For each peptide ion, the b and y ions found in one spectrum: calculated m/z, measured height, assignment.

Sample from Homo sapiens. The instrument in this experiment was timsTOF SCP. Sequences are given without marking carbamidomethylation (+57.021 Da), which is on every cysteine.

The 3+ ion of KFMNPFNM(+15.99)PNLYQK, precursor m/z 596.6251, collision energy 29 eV
1350.633  65 "b11", 1026.454  82 "b8", 1023.493  57 "y8", 909.450  51 "y7", 879.418  41 "b7", 762.414  57 "y6", 756.852  100 "y12^2+", 675.820  75 "b11^2+", 665.362  54 "y5", 634.311  62 "y10^2+",
618.307  43 "b5", 551.319  49 "y4", 521.254  7 "b4", 513.730  32 "b8^2+", 512.250  79 "y8^2+", 455.229  46 "y7^2+", 438.235  49 "y3", 407.211  37 "b3", 381.711  84 "y6^2+", 276.171  98 "b2"

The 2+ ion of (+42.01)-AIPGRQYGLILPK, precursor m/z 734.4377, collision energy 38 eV
1224.710  26 "b11", 1111.626  57 "b10", 998.542  44 "b9", 885.458  50 "b8", 665.373  50 "b6", 640.439  27 "y6", 470.334  55 "y4", 357.250  100 "y3", 244.166  66 "y2"

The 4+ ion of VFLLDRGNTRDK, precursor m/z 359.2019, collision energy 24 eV
690.353  27 "y6", 594.328  41 "y10^2+", 537.786  81 "y9^2+", 519.289  19 "y4", 481.244  49 "y8^2+", 423.731  100 "y7^2+", 418.241  35 "y3", 401.235  3 "b7^2+", 317.169  29 "y5^2+"

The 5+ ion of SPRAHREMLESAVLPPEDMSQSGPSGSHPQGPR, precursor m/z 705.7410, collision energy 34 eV
1076.523  16 "y11", 1008.502  55 "b18^2+", 925.908  34 "y18^2+", 835.417  45 "y8", 789.414  61 "b14^2+", 732.872  43 "b13^2+", 691.363  90 "y6", 683.338  87 "b12^2+", 646.311  76 "y13^2+", 582.281  100 "y12^2+",
554.305  36 "y5", 538.765  56 "y11^2+", 510.254  79 "y10^2+", 461.728  63 "y9^2+"

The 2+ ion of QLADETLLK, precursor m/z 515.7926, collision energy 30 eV
902.519  47 "y8", 789.435  100 "y7", 771.388  13 "b7", 718.398  81 "y6", 658.304  67 "b6", 603.371  97 "y5", 474.329  33 "y4", 373.281  30 "y3", 313.187  46 "b3", 260.197  96 "y2",
242.150  18 "b2"

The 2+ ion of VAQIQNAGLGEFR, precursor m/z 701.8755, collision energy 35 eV
1232.638  11 "y11", 1104.580  30 "y10", 991.496  36 "y9", 863.437  94 "y8", 782.416  37 "b8", 749.394  25 "y7", 725.394  24 "b7", 678.357  100 "y6", 654.357  45 "b6", 621.336  25 "y5",
540.314  55 "b5", 508.251  64 "y4", 451.230  47 "y3", 412.255  46 "b4", 322.187  50 "y2", 299.171  35 "b3"

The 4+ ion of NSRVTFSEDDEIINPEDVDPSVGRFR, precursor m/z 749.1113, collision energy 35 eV
1393.623  13 "b12", 1280.539  17 "b11", 1151.496  16 "b10", 1145.035  18 "y20^2+", 1036.998  24 "y18^2+", 1036.469  20 "b9", 979.484  14 "y17^2+", 921.971  26 "y16^2+", 921.442  29 "b8", 857.450  20 "y15^2+",
818.463  39 "y7", 800.908  36 "y14^2+", 792.400  37 "b7", 753.857  26 "b13^2+", 744.365  36 "y13^2+", 705.368  19 "b6", 687.344  26 "y12^2+", 640.773  26 "b11^2+", 576.252  41 "b10^2+", 574.296  33 "y10^2+",
558.299  24 "b5", 535.310  19 "y4", 518.738  29 "b9^2+", 516.783  39 "y9^2+", 478.288  13 "y3", 461.225  9 "b8^2+", 457.252  14 "b4", 409.735  100 "y7^2+"

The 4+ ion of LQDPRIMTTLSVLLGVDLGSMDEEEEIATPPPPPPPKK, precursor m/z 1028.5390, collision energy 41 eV
1265.623  78 "y24^2+", 1237.112  6 "y23^2+", 1130.064  55 "y21^2+", 1126.662  25 "y11", 1073.522  64 "y20^2+", 1055.625  6 "y10", 983.556  63 "b18^2+", 954.577  24 "y9", 927.014  52 "b17^2+", 857.524  44 "y8",
819.966  25 "b15^2+", 813.940  8 "y15^2+", 791.455  62 "b14^2+", 760.472  57 "y7", 734.913  48 "b13^2+", 678.371  72 "b12^2+", 628.837  100 "b11^2+"